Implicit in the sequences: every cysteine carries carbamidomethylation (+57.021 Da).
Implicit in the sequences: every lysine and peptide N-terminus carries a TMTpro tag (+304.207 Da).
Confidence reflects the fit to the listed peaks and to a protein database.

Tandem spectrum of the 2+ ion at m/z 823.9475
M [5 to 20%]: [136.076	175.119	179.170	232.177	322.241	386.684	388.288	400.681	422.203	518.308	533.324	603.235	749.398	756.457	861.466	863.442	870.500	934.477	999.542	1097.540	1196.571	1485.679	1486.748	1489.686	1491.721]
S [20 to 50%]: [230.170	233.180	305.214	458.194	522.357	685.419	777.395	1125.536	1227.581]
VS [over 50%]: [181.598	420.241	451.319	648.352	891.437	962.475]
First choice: DIDENAYAK
Confidence: 99%
PTMs: only the fixed ones
Calculated monoisotopic mass: 1645.8808 Da
Precursor mass error: -0.2 ppm
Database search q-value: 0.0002
Neutral mass: 1645.880 Da
Order taken from the database: none
Fragment matches:
* 136.076 = Y immonium
* 305.214 = intact tag
* 420.241 = b1
* 451.319 = y1
* 522.357 = y2
* 533.324 = b2
* 648.352 = b3
* 685.419 = y3
* 749.398 = a4
* 756.457 = y4
* 777.395 = b4
* 863.442 = a5
* 870.500 = y5
* 891.437 = b5
* 934.477 = a6
* 962.475 = b6
* 999.542 = y6
* 1097.540 = y7-NH3
* 1125.536 = b7
* 1196.571 = b8

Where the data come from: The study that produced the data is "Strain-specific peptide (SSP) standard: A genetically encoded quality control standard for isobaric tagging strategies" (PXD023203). Biological source: Mus musculus. Recorded for this sample: material: liver; mixed channels: liver from 8 mouse strains (129S1/SvImJ, A/J, C57BL/6J, CAST/EiJ, NOD/ShiLtJ, NZO/HlLtJ, PWK/PhJ, WSB/EiJ). Digested with trypsin. The spectra come from Orbitrap Eclipse, and fragmentation was by HCD.